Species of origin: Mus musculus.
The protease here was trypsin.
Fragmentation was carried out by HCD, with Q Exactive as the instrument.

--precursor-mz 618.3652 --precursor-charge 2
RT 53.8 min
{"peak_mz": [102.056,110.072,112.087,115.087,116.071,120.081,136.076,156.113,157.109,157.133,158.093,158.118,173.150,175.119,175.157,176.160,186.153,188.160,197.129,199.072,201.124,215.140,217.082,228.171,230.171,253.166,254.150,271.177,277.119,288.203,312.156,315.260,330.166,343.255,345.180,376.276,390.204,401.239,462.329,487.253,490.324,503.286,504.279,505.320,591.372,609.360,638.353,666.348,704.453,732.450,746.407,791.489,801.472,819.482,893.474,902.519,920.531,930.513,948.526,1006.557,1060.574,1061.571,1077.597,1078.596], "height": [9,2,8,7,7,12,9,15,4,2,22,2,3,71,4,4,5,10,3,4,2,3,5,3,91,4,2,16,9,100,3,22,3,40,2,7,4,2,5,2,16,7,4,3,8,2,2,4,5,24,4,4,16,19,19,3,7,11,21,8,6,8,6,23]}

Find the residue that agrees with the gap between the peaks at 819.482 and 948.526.
The separation is 129.044, consistent with glutamate (E) at residue mass 129.043.

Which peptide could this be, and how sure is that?
(+229.16)-LFELSELR
Est. probability: 0.98

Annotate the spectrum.
102.056 is immonium E | 112.087 is immonium R-NH3 | 120.081 is immonium F | 157.109 is y1-H2O | 158.093 is y1-NH3 | 175.119 is y1 | 199.072 is SE-H2O internal | 201.124 is LS internal | 217.082 is SE internal | 230.171 is whole tag | 271.177 is y2-NH3 | 277.119 is FE internal | 288.203 is y2 | 312.156 is ELS-H2O internal | 315.260 is a1 | 330.166 is ELS internal | 343.255 is b1 | 390.204 is FEL internal | 462.329 is a2 | 487.253 is y4-NH3 | 490.324 is b2 | 504.279 is y4 | 591.372 is a3 | 609.360 is precursor-H2O^2 | 704.453 is a4 | 732.450 is b4 | 746.407 is y6 | 791.489 is a5 | 801.472 is b5-H2O | 819.482 is b5 | 893.474 is y7 | 920.531 is a6 | 930.513 is b6-H2O | 948.526 is b6

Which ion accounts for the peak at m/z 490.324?
The identity of the m/z 490.324 peak is b2: the first 2 residues (LF), charge 1+.

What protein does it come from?
Homer protein homolog 3 (Homer3, Q99JP6), residues 338 to 345.